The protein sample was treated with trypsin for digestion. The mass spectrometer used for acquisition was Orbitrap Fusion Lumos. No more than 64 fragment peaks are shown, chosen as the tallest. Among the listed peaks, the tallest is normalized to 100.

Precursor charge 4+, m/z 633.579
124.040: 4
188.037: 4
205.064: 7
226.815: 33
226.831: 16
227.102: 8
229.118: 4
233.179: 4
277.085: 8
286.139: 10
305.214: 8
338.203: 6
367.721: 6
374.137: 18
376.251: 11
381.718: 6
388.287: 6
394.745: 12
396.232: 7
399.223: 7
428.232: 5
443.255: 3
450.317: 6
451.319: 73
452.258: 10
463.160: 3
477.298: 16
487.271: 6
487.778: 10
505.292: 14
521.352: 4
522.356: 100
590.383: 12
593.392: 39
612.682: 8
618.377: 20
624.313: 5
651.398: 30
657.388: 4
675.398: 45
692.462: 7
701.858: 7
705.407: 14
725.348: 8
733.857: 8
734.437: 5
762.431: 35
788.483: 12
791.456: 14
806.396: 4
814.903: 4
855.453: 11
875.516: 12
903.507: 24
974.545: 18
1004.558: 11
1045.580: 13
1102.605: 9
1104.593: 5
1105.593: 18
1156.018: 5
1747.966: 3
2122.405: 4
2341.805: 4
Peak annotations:
286.139: int(IDG)
305.214: cleaved tag
374.137: int(PEM(ox))
376.251: b1
399.223: int(IDGL)
451.319: y1
463.160: int(NM(ox)NS)
477.298: b2
522.356: y2
590.383: b3
593.392: y3
692.462: y4
705.407: b4
734.437: a5
762.431: b5
875.516: b6
1004.558: b7
ID: (tmtpro)-ATIDGLENM(ox)NSPEM(ox)VAAK(tmtpro)
Estimated confidence: 99%
Next best: none in contention
Theoretical neutral mass: 2530.2904 Da | Matched intensity: 44% | Bonds covered: 11 of 17
Looks chimeric with: (tmtpro)-AELGLDAAGM(ox)EAK(tmtpro), 3+, precursor 634.02. Ions: b2 505.292, b3 618.377, y3 651.398, b4 675.398, b5 788.483, y5 855.453, b6 903.507, b7 974.545, b8 1045.580, b9 1102.605